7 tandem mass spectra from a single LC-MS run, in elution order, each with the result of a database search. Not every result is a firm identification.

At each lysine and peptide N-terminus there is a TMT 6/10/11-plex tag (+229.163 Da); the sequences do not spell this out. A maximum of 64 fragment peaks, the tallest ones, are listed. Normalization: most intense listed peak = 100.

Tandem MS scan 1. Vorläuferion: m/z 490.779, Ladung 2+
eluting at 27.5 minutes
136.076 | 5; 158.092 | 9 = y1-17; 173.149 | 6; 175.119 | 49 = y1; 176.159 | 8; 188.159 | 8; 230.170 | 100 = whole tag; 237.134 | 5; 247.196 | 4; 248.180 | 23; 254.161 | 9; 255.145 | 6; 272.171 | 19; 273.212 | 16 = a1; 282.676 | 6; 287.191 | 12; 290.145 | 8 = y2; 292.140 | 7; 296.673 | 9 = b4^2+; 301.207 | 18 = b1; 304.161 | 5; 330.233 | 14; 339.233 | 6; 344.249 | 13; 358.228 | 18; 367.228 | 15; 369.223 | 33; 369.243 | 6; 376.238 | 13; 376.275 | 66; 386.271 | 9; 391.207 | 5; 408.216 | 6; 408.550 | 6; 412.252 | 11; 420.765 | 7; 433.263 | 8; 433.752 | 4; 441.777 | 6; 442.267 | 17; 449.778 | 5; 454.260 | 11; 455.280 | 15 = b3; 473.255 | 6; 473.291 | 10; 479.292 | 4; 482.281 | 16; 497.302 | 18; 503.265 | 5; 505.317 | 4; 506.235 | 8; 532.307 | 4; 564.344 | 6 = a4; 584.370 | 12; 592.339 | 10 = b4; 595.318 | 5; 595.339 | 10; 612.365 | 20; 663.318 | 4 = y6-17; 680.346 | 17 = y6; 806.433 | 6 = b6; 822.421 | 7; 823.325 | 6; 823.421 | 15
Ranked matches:
  APGHVDR, probability 0.70
  anything else, probability 0.30

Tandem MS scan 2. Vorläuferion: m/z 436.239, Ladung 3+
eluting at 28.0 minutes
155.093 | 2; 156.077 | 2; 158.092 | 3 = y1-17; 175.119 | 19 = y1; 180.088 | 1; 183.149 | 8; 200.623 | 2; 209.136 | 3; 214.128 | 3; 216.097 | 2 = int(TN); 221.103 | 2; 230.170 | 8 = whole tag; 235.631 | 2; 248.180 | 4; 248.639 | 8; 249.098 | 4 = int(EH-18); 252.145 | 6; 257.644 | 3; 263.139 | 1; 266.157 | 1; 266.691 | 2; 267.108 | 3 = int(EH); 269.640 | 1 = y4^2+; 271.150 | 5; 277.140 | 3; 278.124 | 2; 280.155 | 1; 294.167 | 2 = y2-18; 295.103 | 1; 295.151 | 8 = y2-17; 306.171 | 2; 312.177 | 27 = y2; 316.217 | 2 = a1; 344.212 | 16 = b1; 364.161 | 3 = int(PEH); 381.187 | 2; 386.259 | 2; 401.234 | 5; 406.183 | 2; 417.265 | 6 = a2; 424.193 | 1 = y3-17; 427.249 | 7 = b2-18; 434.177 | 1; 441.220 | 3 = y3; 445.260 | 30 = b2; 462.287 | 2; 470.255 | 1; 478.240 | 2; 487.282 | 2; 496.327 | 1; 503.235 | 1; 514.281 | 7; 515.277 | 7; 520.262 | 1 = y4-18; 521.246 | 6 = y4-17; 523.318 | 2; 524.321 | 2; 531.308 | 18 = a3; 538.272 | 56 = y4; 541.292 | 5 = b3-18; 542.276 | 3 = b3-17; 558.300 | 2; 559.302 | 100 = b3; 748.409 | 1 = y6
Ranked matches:
  NTNPIPEHR, probability 0.99
Formula: C53[13C]4H92N17[15N]O17
Theoretical neutral mass: 1305.6992 Da
Intensity explained: 76%
Order not fixed by the main ion series: P4-I5

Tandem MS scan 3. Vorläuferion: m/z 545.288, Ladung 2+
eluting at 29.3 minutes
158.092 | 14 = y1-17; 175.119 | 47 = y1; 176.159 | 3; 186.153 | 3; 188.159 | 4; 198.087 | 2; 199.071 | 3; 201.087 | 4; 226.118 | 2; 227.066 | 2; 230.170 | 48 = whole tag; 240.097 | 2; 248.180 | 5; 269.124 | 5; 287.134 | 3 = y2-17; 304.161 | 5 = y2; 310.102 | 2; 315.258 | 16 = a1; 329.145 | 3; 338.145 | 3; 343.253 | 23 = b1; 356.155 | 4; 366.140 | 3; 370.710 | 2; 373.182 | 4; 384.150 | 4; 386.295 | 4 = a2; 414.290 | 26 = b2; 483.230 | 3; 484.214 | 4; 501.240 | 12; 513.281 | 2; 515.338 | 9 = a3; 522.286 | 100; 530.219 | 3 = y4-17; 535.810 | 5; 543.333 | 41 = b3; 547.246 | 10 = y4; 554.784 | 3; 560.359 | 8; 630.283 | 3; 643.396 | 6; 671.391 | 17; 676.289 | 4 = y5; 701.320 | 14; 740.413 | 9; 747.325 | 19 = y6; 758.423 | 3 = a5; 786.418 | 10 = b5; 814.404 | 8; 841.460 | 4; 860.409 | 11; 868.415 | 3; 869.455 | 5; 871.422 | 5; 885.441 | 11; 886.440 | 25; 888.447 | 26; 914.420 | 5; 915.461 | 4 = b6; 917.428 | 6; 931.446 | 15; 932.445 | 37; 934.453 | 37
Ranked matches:
  LAEENER, probability 0.65
  anything else, probability 0.35

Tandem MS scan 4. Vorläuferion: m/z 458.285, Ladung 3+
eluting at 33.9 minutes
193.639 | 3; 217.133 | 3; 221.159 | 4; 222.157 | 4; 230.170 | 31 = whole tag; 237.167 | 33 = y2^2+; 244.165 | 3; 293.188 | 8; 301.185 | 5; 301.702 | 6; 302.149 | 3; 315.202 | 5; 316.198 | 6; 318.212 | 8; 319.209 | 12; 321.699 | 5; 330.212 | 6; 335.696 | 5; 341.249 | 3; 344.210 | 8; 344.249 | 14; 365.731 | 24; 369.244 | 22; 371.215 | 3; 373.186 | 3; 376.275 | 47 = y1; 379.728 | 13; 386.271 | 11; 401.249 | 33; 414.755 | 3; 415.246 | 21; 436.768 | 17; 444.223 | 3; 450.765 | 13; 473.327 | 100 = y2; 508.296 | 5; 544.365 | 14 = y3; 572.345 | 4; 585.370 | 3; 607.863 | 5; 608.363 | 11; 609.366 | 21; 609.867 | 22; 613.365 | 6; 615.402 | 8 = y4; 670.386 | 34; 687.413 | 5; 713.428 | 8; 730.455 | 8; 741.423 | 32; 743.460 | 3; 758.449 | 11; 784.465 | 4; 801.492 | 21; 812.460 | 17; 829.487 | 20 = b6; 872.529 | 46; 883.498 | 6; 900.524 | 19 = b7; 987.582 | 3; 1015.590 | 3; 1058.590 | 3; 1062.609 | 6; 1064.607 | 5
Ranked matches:
  MNIGIAAPK, probability 0.35
  anything else, probability 0.65

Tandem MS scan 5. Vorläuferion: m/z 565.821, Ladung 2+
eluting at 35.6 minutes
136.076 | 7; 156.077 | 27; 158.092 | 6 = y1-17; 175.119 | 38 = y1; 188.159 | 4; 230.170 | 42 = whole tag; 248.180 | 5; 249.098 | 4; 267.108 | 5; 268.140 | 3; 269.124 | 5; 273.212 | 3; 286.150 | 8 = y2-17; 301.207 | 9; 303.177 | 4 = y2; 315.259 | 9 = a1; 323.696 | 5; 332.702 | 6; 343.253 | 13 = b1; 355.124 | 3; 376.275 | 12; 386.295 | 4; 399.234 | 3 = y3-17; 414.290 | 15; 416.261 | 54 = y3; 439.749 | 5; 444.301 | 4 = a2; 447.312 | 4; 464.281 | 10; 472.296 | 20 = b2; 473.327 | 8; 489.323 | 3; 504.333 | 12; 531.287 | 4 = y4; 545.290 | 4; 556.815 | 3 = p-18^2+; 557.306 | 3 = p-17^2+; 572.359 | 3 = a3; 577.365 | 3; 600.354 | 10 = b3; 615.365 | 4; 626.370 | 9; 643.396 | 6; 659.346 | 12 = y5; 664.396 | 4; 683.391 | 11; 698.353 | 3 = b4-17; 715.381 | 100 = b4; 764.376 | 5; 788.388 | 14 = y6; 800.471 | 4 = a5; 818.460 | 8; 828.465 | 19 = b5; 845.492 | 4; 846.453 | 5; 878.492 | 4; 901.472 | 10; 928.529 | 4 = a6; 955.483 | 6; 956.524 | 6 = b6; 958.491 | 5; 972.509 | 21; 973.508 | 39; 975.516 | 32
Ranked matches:
  LEQDLQR, probability 0.90
Formula: C45[13C]4H84N13[15N]O16
Theoretical neutral mass: 1129.6294 Da
Intensity explained: 53%
Order not fixed by the main ion series: none

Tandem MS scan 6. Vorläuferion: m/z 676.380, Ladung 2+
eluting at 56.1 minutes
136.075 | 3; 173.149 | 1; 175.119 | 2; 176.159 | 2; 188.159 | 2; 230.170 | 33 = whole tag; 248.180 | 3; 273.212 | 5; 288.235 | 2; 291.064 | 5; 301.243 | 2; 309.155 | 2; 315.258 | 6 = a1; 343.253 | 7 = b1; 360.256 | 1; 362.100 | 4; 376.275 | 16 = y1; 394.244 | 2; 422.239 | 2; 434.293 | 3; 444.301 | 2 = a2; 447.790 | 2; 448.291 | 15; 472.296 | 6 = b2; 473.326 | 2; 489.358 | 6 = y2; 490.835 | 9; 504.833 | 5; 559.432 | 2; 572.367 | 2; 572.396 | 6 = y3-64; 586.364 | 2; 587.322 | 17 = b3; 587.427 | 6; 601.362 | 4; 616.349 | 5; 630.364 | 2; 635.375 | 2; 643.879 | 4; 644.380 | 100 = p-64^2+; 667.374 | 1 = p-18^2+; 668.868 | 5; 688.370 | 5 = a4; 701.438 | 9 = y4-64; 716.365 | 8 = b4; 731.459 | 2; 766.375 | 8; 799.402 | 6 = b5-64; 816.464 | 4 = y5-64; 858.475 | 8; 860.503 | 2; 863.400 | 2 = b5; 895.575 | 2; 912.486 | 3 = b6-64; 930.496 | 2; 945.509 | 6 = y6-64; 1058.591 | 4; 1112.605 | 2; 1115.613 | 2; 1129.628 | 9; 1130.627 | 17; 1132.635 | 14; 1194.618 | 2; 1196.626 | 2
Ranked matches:
  LEDEM[Oxidation]IK, probability 0.99
Formula: C53[13C]8H104N10[15N]2O19S
Theoretical neutral mass: 1350.7470 Da
Intensity explained: 57%
Order not fixed by the main ion series: none

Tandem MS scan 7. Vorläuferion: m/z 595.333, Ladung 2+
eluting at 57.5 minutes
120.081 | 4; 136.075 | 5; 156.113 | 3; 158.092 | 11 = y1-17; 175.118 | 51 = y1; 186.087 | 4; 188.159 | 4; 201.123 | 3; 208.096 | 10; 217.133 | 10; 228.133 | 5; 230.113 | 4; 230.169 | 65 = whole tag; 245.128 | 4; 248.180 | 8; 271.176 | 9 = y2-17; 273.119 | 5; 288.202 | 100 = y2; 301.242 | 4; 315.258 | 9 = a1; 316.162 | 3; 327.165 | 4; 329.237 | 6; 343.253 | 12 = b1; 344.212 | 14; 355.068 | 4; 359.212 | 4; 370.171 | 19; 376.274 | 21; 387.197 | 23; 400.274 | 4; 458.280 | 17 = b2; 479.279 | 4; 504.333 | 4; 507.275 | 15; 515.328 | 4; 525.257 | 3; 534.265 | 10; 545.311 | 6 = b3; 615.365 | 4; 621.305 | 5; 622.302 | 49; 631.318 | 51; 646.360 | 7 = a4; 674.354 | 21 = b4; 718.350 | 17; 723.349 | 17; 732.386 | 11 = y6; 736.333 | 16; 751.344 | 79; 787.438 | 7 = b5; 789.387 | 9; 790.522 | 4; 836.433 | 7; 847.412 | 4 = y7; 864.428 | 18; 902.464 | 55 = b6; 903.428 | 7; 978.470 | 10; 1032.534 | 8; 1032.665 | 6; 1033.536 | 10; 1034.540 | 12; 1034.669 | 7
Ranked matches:
  IDSELDLR, probability 0.95
Formula: C48[13C]4H89N12[15N]O18
Theoretical neutral mass: 1188.6553 Da
Intensity explained: 41%
Order not fixed by the main ion series: none

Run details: Sampled organism(s): Drosophila melanogaster. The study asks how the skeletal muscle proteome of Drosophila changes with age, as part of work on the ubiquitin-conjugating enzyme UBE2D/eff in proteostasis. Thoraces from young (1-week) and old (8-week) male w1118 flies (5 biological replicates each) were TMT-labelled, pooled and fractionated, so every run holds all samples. Sample conditions: run type: fraction series; strain: w1118; material: thorax (skeletal muscle), male; mixed conditions: age 1 week and 8 weeks; fraction: 5. Proteins were proteolysed with trypsin. The instrument was Orbitrap Fusion, and the fragmentation method was HCD.